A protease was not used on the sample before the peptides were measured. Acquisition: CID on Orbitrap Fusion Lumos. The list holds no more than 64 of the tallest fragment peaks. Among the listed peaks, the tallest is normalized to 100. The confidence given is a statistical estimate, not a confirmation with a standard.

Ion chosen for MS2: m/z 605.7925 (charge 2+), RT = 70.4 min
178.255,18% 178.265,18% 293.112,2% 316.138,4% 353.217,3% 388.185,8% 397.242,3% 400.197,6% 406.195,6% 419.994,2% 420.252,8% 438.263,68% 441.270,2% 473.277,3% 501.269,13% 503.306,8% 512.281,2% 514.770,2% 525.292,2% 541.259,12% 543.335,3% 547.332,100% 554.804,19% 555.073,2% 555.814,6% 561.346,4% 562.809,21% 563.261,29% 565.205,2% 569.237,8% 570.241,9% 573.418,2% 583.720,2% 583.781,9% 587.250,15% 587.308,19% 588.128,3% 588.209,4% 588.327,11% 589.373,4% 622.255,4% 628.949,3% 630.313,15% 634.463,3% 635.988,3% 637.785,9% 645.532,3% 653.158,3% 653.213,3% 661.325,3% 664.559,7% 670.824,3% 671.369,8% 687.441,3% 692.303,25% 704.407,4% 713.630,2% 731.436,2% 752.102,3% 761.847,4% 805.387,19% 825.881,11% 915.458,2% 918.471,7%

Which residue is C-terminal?
Phenylalanine, written F.

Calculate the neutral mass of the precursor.
1209.570 Da, which is the difference m/z − 1.00728 multiplied by 2.

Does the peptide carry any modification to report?
Modifications to report: none.

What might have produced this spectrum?
EYIIEYPHF
ID confidence: 0.99

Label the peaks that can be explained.
563.261  y4
692.303  y5
805.387  y6
630.313  b5-H2O
501.269  b4-H2O
388.185  b3-H2O
918.471  y7
400.197  y3
406.195  b3
293.112  b2